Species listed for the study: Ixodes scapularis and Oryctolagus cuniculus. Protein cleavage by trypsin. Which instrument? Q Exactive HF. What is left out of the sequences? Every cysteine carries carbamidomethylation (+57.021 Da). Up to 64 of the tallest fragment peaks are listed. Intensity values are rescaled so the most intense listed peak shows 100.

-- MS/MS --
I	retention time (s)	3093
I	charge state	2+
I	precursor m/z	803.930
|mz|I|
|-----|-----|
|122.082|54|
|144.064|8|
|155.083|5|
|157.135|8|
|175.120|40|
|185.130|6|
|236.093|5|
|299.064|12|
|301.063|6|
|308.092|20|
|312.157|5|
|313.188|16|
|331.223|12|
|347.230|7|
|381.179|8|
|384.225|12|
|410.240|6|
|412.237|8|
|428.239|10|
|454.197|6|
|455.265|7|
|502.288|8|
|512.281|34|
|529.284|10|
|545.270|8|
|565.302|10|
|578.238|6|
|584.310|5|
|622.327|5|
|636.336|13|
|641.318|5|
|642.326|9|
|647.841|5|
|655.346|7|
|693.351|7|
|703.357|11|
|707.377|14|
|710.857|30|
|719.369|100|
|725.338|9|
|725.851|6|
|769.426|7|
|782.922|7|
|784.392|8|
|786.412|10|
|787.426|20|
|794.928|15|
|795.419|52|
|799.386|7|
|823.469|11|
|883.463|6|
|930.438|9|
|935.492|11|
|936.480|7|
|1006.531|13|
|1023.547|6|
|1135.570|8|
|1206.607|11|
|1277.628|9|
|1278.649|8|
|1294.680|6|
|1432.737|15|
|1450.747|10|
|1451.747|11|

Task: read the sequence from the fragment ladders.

The precursor, m/z 803.930 with charge state 2+, has neutral mass 1605.845 Da.

Reading from the C-terminal end, the y series starts at water plus a proton (19.018):
y1 175.120: +156.102 = R
y2 331.223: +156.103 = R
y 823.469: +492.246 = unidentified residues
y 1023.547: +200.078 = a gap that could be A + E
y 1294.680: +271.133 = a gap that could be D + R
What is left from the last y ion to MH+: 312.17 = unidentified residues

b ladder, read from the N-terminal end, beginning with a proton (1.007):
b2 185.130: +184.123 = a gap that could be A + L/I
b3 313.188: +128.058 = Q
b4 384.225: +71.037 = A
b5 455.265: +71.040 = A
b6 584.310: +129.045 = E
b7 655.346: +71.036 = A
b8 784.392: +129.046 = E
b9 883.463: +99.071 = V
b 1432.737: +549.274 = unidentified residues
Gap between the last b ion and the whole peptide (MH+, less water): 156.11 = R

From b 883.463, y 331.223 and the neutral mass: 393.17 = unidentified residues

Result: [184.123]QAAEAEV[393.17]RR, incomplete where a mass is shown.

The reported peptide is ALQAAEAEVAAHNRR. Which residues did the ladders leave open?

- AL: calculated 184.121, observed 184.123
- AAHN: calculated 393.176, observed 393.17
Calculated mass 1605.834 Da; observed 1605.845 Da.

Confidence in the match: 99%
Assigned peaks:
  795.419 precursor-NH3^2+
  175.120 y1
  512.281 y9^2+
  313.188 b3
  1432.737 b14
  794.928 precursor-H2O^2+
  707.377 y6-NH3
  636.336 y5-NH3
  1006.531 y9-NH3
  331.223 y2
  384.225 b4
  1206.607 y11-NH3
  823.469 y7
  703.357 y13-NH3^2+
  935.492 y8-NH3
  565.302 y4-NH3
  428.239 y3-NH3
  1277.628 y12-NH3
  1135.570 y10-NH3
  157.135 a2
  412.237 y7^2+
  784.392 b8
  455.265 b5
  936.480 b10-H2O
  655.346 b7
  185.130 b2
  1023.547 y9
  1294.680 y12
  883.463 b9
  584.310 b6
  647.841 y12^2+